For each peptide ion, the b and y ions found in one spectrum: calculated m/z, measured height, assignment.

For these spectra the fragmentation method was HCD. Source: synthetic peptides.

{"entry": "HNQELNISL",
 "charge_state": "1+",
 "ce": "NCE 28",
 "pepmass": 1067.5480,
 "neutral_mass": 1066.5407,
 "mz": [252.109, 380.168, 509.210, 622.294, 736.337, 849.421, 936.453],
 "intensity": [17, 12, 51, 45, 68, 100, 26],
 "assignment": ["b2", "b3", "b4", "b5", "b6", "b7", "b8"]}

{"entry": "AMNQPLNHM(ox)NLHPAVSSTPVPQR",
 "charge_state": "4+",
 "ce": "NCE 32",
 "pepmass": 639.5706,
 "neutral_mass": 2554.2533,
 "mz": [175.119, 200.619, 203.085, 298.679, 303.178, 317.128, 349.203, 400.230, 445.186, 499.299, 562.273, 569.814, 591.284, 596.352, 655.323, 697.399, 704.365, 709.327, 785.066, 793.372, 842.906, 871.463, 886.422, 929.938, 970.532, 980.462, 1056.044, 1138.621, 1417.646],
 "intensity": [13, 6, 11, 15, 2, 5, 2, 100, 5, 11, 2, 6, 2, 94, 3, 5, 12, 7, 6, 8, 9, 11, 6, 2, 4, 5, 7, 12, 6],
 "assignment": ["y1", "y3++", "b2", "y5++", "y2", "b3", "y6++", "y3", "b4", "y4", "b15+++", "y11++", "b16+++", "y5", "b6", "y6", "y19+++", "b12++", "y21+++", "b14++", "b15++", "y8", "b16++", "b17++", "y9", "b18++", "y19++", "y11", "b12"]}

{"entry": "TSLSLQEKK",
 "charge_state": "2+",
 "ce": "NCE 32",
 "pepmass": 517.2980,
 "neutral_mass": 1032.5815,
 "mz": [147.113, 189.087, 275.208, 302.171, 323.200, 366.716, 389.203, 404.250, 423.258, 466.774, 502.287, 532.309, 645.393, 732.425, 845.509, 932.541],
 "intensity": [20, 57, 29, 4, 3, 8, 6, 12, 40, 33, 2, 16, 26, 100, 55, 14],
 "assignment": ["y1", "b2", "y2", "b3", "y5++", "y6++", "b4", "y3", "y7++", "y8++", "b5", "y4", "y5", "y6", "y7", "y8"]}

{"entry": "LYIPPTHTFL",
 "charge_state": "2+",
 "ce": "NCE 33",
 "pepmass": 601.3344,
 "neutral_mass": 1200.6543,
 "mz": [132.102, 277.155, 279.170, 390.239, 406.719, 517.277, 618.325, 715.377, 812.430, 925.514],
 "intensity": [1, 62, 2, 1, 13, 5, 2, 14, 100, 6],
 "assignment": ["y1", "b2", "y2", "b3", "y7++", "y4", "y5", "y6", "y7", "y8"]}

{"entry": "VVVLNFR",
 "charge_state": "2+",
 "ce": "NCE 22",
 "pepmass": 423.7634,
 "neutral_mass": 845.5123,
 "mz": [199.144, 298.213, 322.187, 324.695, 374.229, 436.230, 549.314, 648.383, 747.451],
 "intensity": [41, 6, 1, 7, 2, 12, 28, 100, 8],
 "assignment": ["b2", "b3", "y2", "y5++", "y6++", "y3", "y4", "y5", "y6"]}